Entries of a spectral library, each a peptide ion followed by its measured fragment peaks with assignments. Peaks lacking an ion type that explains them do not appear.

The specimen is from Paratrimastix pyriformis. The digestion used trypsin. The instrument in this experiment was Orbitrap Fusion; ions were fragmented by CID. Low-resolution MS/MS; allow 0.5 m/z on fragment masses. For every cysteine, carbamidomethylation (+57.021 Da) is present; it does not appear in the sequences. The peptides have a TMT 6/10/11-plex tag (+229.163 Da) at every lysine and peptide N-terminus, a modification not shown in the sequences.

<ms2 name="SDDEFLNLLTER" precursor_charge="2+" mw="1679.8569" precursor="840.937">
<MZ>432.1 547.2 676.3 805.4 823.4 832.0 936.5 937.6 1005.8 1050.6 1117.6 1134.8 1135.6 1163.7 1249.7 1276.8 1364.8 1506.8</MZ>
<rel>40 100 25 20 73 81 21 12 38 57 10 94 12 26 38 24 10 19</rel>
<label>"b2" "b3" "b4" "b5-H2O" "b5" "parent-H2O^2" "b6" "b6 13C" "y8" "b7" "y9-NH3" "y9" "y9 13C" "b8" "y10" "b9" "y11" "b11"</label>
</ms2>
P(correct): 99%

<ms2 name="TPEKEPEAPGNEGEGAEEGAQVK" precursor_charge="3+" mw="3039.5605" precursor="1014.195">
<MZ>331.3 376.4 475.3 522.3 603.4 635.5 671.0 731.4 732.3 805.2 860.7 861.6 869.7 898.0 962.4 989.6 990.6 999.8 1043.7 1044.6 1091.4 1117.7 1118.7 1155.6 1184.4 1246.9 1269.9 1270.9 1283.9 1303.9 1304.8 1333.2 1340.9 1341.9 1356.1 1701.0 1702.0 1998.2</MZ>
<rel>20 32 25 51 25 100 86 63 20 41 40 13 72 14 42 37 24 23 31 18 52 60 35 21 19 14 36 15 32 41 35 17 67 41 92 33 39 16</rel>
<label>"b1" "y1" "y2" "b5^2" "y3" "b7^2" "b8^2" "y5" "y5 13C" "b11^2" "y6" "y6 13C" "b12^2" "b13^2" "b14^2" "y7" "y7 13C" "y18^2" "b5" "b5 13C" "b17^2" "y9" "y9 13C" "b18^2" "b19^2" "y10" "b7" "b7 13C" "b21^2" "y11" "y11 13C" "b22^2" "b8" "b8 13C" "y22^2" "y15" "y15 13C" "y18"</label>
</ms2>
P(correct): 99%

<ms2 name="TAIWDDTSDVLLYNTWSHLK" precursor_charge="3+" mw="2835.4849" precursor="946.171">
<MZ>376.3 402.4 489.4 490.2 515.3 617.8 626.4 627.4 639.5 667.5 701.3 702.2 713.4 714.4 724.1 752.9 802.0 816.4 817.5 899.6 900.8 931.5 932.5 969.5 1000.6 1001.6 1011.0 1054.0 1068.9 1114.6 1115.6 1175.0 1231.2 1234.7 1235.7 1277.8 1278.8 1333.8 1334.8 1390.9 1391.9 1446.9 1447.9 1559.9 1723.0 1724.0</MZ>
<rel>60 26 56 16 54 24 53 23 29 71 35 21 100 35 43 21 18 49 22 52 29 55 31 14 39 17 14 13 13 63 48 34 15 78 44 62 50 54 23 22 21 41 32 27 17 18</rel>
<label>"y1" "b2" "y2" "y2 13C" "b3" "b9^2" "y3" "y3 13C" "y8^2" "b10^2" "b4" "b4 13C" "y4" "y4 13C" "b11^2" "y10^2" "y11^2" "b5" "b5 13C" "y5" "y5 13C" "b6" "b6 13C" "b15^2" "y6" "y6 13C" "y15^2" "b16-H2O^2 or b16-NH3^2" "y16^2" "y7" "y7 13C" "b18^2" "b19^2" "b9" "b9 13C" "y8" "y8 13C" "b10" "b10 13C" "y9" "y9 13C" "b11" "b11 13C" "b12" "b13" "b13 13C"</label>
</ms2>
P(correct): 99%

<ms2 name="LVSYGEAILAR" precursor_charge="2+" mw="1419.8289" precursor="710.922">
<MZ>315.3 343.3 442.4 529.4 543.4 664.4 701.7 729.5 878.6 892.6 949.6 979.6 1062.7 1078.5 1079.5 1175.8 1246.8</MZ>
<rel>26 70 41 20 41 24 82 27 72 26 62 100 34 87 17 16 27</rel>
<label>"a1" "b1" "b2" "b3" "y5" "a4" "parent-H2O^2" "y7" "b6" "y8" "b7" "y9" "b8" "y10" "y10 13C" "b9" "b10"</label>
</ms2>
P(correct): 99%

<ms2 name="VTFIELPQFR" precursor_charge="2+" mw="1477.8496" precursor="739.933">
<MZ>301.3 305.2 329.3 386.2 430.3 530.2 547.3 549.3 559.3 577.4 642.4 643.4 660.4 661.5 662.4 690.4 691.6 730.7 789.4 791.4 819.6 902.6 904.5 932.6 933.7 1049.6 1050.5 1150.7 1151.9 1157.7 1304.9</MZ>
<rel>14 3 22 4 13 17 27 5 4 21 2 4 79 4 5 25 3 13 23 7 100 22 4 57 2 23 4 68 15 8 6</rel>
<label>"a1" "y2-NH3" "b1" "y6-H2O^2" "b2" "y4-NH3" "y4" "a3" "b3-H2O" "b3" "y5-H2O" "y5-NH3" "y5" "y5 13C" "a4" "b4" "b4 13C" "parent-H2O^2" "y6" "a5" "b5" "y7" "a6" "b6" "b6 13C" "y8" "y8 13C" "y9" "y9 13C" "b8" "b9"</label>
</ms2>
P(correct): 99%

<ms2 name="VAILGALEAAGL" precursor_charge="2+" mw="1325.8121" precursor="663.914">
<MZ>331.2 460.3 513.3 573.3 598.3 654.9 754.4 867.5 996.9 1067.7</MZ>
<rel>3 4 4 3 100 40 8 8 11 5</rel>
<label>"y4" "y5" "b3" "y6" "a4" "parent-H2O^2" "b6" "b7" "b8" "b9"</label>
</ms2>
P(correct): 99%